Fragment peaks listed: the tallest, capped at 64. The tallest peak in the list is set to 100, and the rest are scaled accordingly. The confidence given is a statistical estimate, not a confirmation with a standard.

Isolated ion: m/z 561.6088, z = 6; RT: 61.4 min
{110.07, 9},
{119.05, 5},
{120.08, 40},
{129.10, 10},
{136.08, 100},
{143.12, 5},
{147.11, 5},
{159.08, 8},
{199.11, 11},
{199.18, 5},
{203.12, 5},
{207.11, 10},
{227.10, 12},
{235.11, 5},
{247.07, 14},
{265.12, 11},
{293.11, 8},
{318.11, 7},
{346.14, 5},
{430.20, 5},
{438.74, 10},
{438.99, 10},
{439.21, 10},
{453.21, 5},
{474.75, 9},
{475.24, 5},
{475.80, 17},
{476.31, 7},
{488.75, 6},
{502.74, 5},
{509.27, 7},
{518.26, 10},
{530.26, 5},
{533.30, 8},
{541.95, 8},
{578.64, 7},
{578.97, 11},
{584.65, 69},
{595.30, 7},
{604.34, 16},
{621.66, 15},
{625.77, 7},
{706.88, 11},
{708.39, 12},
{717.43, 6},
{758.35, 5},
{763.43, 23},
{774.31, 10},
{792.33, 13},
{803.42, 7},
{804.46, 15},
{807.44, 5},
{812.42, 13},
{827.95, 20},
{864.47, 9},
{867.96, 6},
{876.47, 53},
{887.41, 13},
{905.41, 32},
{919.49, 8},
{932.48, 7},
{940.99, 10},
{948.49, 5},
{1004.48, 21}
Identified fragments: Y immonium (136.08), y15(3+) (584.65), y15(2+) (876.47), F immonium (120.08), b8 (905.41), y13(2+) (763.43), b9 (1004.48), y14(2+) (827.95), y5 (604.34), y7 (804.46), MD internal (247.07), b8-H2O (887.41), b7 (792.33), EP internal (227.10), YE-CO internal (265.12), EP-CO internal (199.11), y12(2+) (706.88), y1-H2O (129.10), b7-H2O (774.31), AY-CO internal (207.11), y16(2+) (940.99), H immonium (110.07), y8 (919.49), y4 (533.30), YE internal (293.11), GT internal (159.08), b11(2+) (625.77), y16-NH3(2+) (932.48), MDA internal (318.11), y15-NH3(2+) (867.96), y6 (717.43), y1 (147.11), b6(2+) (346.14), b8(2+) (453.21), b9(2+) (502.74), AY internal (235.11)
Plausible peptides:
  FFDHSGTLVMDAYEPEISRLHDSLATERK (0.99)
Mods: none
Elemental formula: C148H226N40O48S
Theoretical neutral mass: 3363.6194 Da
Mass error: -3.0 ppm
Bonds covered: 16 of 28
Protein match: Signal peptidase complex subunit 2 (Spcs2, Q9CYN2)
Organism: Mus musculus
Neutral mass: 3363.609 Da
Order taken from the database: F1-G6, M10-D11, A12-Y13, S18-H21, T26-R28

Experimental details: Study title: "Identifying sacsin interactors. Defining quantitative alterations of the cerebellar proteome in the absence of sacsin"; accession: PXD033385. The study's record names Homo sapiens and Mus musculus. Recorded for this sample: strain: C57BL/6; material: cerebellum; genotype: Sacs knockout; extract: whole tissue lysate (8 M urea); method: Orbitrap Exploris 480. Protein cleavage by trypsin. MS2 fragmentation method: HCD.